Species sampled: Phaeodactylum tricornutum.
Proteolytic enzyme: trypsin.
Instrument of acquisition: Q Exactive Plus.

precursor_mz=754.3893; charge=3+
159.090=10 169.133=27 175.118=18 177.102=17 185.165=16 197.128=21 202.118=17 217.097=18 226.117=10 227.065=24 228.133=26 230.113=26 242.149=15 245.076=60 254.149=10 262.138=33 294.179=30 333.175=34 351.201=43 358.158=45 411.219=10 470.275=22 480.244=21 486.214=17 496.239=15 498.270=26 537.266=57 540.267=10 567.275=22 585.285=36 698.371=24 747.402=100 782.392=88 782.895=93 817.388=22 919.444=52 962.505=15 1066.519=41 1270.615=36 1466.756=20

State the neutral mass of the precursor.
Subtract 1.00728 from the m/z and multiply the result by 3: 2260.146 Da.

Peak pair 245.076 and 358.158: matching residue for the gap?
The distance between the peaks is 113.082, which fits the residue mass of leucine or isoleucine (L/I), 113.084.

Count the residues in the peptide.
21 residues long.

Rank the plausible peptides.
EDLVGAIPPVGFFD(cam)PLGFADK (0.90)

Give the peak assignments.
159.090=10 [?] 169.133=27 [internal PV-CO] 175.118=18 [?] 177.102=17 [?] 185.165=16 [?] 197.128=21 [internal PV] 202.118=17 [?] 217.097=18 [?] 226.117=10 [?] 227.065=24 [b2-H2O] 228.133=26 [internal VGA] 230.113=26 [?] 242.149=15 [internal GAI] 245.076=60 [b2] 254.149=10 [internal PVG] 262.138=33 [y2] 294.179=30 [internal PPV] 333.175=34 [y3] 351.201=43 [internal PPVG] 358.158=45 [b3] 411.219=10 [?] 470.275=22 [?] 480.244=21 [y4] 486.214=17 [?] 496.239=15 [b5-H2O] 498.270=26 [internal PPVGF] 537.266=57 [y5] 540.267=10 [?] 567.275=22 [b6-H2O] 585.285=36 [b6] 698.371=24 [b7] 747.402=100 [y7] 782.392=88 [y14^2] 782.895=93 [y14^2 13C] 817.388=22 [?] 919.444=52 [y8] 962.505=15 [?] 1066.519=41 [y9] 1270.615=36 [y11] 1466.756=20 [?]

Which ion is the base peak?
m/z 747.402 corresponds to y7, i.e. the last 7 residues (PLGFADK), charge 1+.

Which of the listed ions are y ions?
y2, y3, y4, y5, y7, y8, y9, y11 and y14.

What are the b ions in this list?
b2, b3, b6 and b7.